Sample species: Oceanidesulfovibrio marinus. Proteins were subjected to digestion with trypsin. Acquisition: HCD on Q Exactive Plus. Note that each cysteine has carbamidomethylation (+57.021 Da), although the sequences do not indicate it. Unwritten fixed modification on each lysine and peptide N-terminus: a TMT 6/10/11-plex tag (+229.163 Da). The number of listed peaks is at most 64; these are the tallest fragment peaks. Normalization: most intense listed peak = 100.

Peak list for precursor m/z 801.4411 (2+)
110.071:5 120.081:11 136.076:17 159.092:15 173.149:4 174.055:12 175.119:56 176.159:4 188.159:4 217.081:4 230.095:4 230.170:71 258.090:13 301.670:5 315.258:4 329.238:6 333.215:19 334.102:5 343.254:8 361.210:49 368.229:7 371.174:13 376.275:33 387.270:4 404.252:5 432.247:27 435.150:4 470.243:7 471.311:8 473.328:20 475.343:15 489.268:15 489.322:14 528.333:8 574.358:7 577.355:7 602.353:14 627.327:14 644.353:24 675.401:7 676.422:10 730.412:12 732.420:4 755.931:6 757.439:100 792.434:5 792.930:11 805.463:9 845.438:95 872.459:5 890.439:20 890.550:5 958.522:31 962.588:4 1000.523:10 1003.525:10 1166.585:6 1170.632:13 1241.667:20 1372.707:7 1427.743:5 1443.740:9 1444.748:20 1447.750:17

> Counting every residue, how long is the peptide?
12 residues.

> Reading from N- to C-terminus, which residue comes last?
It is arginine (R).

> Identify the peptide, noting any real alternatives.
MAGLQDIPCLVR
Match probability: 0.99

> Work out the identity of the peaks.
757.439 y6 | 845.438 b6 | 230.170 whole tag | 175.119 y1 | 361.210 b1 | 958.522 b7 | 432.247 b2 | 644.353 y5 | 1241.667 y11 | 333.215 a1 | 489.268 b3 | 602.353 b4 | 627.327 y5-17 | 258.090 int. PC | 1170.632 y10 | 371.174 int. IPC | 730.412 b5 | 792.930 p-17(2+) | 1000.523 y8 | 470.243 int. PCLV | 574.358 a4 | 404.252 a2 | 872.459 y7 | 792.434 p-18(2+) | 387.270 y3 | 230.095 int. PC-28

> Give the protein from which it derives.
Chromosome partitioning protein ParB (DQK91_04125, A0A6P1ZJU7), residues 95 to 106.